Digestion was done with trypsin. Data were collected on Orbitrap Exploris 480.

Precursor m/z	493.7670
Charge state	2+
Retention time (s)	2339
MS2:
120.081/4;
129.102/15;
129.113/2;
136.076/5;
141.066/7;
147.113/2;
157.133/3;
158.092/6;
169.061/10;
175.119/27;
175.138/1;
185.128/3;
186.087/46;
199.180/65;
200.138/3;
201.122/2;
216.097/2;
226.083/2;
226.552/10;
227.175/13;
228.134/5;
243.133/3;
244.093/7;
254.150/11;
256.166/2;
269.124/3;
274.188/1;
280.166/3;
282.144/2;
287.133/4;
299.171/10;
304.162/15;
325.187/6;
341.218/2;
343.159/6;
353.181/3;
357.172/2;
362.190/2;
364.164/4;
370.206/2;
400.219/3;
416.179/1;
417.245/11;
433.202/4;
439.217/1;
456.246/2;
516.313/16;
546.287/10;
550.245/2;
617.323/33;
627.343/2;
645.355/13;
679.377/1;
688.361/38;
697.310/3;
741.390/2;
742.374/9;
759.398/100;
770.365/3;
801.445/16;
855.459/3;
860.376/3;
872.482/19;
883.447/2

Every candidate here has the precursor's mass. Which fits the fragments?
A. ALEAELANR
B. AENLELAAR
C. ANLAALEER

C, ANLAALEER. Matches among the b and y ions: 3 for A, 3 for B and 10 for C.

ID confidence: 0.98
Peaks accounted for:
ion	m/z
y1	175.119
y2	304.162
y3	433.202
y4	546.287
y5	617.323
y6	688.361
y7	801.445
b2	186.087
b3	299.171
b4	370.206
y2-NH3	287.133
y3-NH3	416.179
b2-NH3	169.061
b3-NH3	282.144
b4-NH3	353.181
a2	158.092
internal-LAA	256.166
immonium R	129.113